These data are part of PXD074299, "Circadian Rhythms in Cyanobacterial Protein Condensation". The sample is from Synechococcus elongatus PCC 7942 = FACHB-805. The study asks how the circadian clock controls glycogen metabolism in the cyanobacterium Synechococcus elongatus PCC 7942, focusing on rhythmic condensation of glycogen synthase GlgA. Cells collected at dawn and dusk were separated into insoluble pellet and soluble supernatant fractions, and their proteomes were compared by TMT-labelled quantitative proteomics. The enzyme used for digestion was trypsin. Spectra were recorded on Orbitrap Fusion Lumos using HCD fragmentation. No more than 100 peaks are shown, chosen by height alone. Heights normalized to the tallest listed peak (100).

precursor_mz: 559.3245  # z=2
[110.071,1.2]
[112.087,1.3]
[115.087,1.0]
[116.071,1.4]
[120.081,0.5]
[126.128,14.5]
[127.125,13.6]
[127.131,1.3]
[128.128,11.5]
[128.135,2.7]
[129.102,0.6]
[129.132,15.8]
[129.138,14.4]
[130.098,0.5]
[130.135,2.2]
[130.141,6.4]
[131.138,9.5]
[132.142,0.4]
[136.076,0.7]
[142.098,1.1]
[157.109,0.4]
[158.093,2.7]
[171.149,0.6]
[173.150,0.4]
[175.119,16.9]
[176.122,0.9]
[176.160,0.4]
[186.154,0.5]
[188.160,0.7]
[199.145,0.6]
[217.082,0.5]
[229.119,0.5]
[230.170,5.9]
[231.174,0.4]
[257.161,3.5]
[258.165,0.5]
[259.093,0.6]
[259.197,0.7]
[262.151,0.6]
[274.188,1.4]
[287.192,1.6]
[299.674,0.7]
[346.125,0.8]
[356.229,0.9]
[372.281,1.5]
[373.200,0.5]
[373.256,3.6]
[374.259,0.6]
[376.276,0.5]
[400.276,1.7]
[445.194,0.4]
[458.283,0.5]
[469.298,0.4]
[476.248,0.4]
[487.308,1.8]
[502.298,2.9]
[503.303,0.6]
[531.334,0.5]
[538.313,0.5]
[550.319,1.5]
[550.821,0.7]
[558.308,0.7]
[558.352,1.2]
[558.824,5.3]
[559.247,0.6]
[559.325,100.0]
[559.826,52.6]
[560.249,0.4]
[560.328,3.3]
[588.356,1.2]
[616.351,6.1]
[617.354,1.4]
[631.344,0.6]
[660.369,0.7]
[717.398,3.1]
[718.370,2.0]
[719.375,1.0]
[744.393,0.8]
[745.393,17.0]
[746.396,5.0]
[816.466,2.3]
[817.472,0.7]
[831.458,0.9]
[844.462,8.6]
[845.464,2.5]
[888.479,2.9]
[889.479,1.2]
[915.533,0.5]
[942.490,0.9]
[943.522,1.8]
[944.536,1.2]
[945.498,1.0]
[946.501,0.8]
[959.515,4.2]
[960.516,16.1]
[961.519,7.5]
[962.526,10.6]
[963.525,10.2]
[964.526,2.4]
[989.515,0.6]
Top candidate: [TMT6plex]-GLSEEVVR, 99%
PTMs: a TMT 6/10/11-plex tag on the N-terminus
Elemental formula: C45[13C]4H85N12[15N]O16
Calculated mass: 1116.6342 Da
Precursor mass error: +0.2 ppm
Explained intensity: 82%
Protein: Iron-regulated ABC transporter membrane component SufB (Synpcc7942_1735, Q31MF4)
Neutral mass: 1116.634 Da
Peaks accounted for:
mz,ion
112.09,imm(R-NH3)
126.13,tag reporter
127.13,tag reporter
127.13,tag reporter
128.13,tag reporter
128.14,tag reporter
129.13,tag reporter
129.14,tag reporter
130.14,tag reporter
130.14,tag reporter
131.14,tag reporter
132.14,tag reporter isotope
157.11,y1-H2O
158.09,y1-NH3
171.15,internal VV-CO
175.12,y1
176.12,y1 isotope
199.15,internal VV
217.08,internal SE
229.12,internal EV
230.17,cleaved tag
231.17,cleaved tag isotope
257.16,y2-NH3
258.17,y2-NH3 isotope
259.09,internal EE
259.20,a1
274.19,y2
287.19,b1
346.13,internal SEE
356.23,y3-NH3
372.28,a2
373.26,y3
374.26,y3 isotope
400.28,b2
445.19,internal SEEV
469.30,b3-H2O
487.31,b3
502.30,y4
503.30,y4 isotope
550.32,precursor-H2O 2+
550.82,precursor-H2O 2+ isotope
559.33,precursor 2+
559.83,precursor 2+ isotope
560.33,precursor 2+ 2nd isotope
588.36,a4
616.35,b4
617.35,b4 isotope
631.34,y5
717.40,a5
718.37,y6
719.38,y6 isotope
745.39,b5
746.40,b5 isotope
816.47,a6
817.47,a6 isotope
831.46,y7
844.46,b6
845.46,b6 isotope
915.53,a7
943.52,b7
944.54,b7 isotope